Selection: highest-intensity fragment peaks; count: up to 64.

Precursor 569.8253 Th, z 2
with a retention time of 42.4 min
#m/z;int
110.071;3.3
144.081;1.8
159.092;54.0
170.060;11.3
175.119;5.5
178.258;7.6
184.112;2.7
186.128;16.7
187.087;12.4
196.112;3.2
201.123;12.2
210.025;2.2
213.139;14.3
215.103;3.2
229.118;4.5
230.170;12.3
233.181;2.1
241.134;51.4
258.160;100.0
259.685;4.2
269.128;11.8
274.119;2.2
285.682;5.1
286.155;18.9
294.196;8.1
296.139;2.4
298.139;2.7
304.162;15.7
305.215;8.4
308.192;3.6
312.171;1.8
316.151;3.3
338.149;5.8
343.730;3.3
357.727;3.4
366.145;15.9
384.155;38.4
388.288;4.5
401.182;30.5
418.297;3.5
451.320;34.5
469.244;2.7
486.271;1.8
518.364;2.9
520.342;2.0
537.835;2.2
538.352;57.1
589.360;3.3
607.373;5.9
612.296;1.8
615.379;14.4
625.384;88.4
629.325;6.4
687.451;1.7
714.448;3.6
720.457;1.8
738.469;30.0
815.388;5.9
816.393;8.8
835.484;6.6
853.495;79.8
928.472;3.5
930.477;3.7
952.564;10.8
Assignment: WVDLSSK(tmtpro) [very strong, 99%]
Modifications: a TMTpro tag on K7
Explained intensity: 62%
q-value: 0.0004
Source protein: Myosin-binding protein C, cardiac-type (Mybpc3, O70468)
Taxon: Mus musculus
Precursor neutral mass: 1137.636 Da
Assignments:
imm W 159.09
internal LS 201.12
internal VD 215.10
internal DL 229.12
a2 258.16
b2 286.16
internal DLS-H2O 298.14
intact tag 305.22
internal DLS 316.15
b3 401.18
y1 451.32
y2-H2O 520.34
y2 538.35
y3-H2O 607.37
y3 625.38
y4-H2O 720.46
y4 738.47
y5-H2O 835.48
y5 853.50
y6 952.56

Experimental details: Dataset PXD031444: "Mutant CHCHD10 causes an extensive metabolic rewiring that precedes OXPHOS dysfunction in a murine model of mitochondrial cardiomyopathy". Sample: Mus musculus. Peptides were produced with trypsin as the protease. Setup: Orbitrap Fusion Lumos, HCD.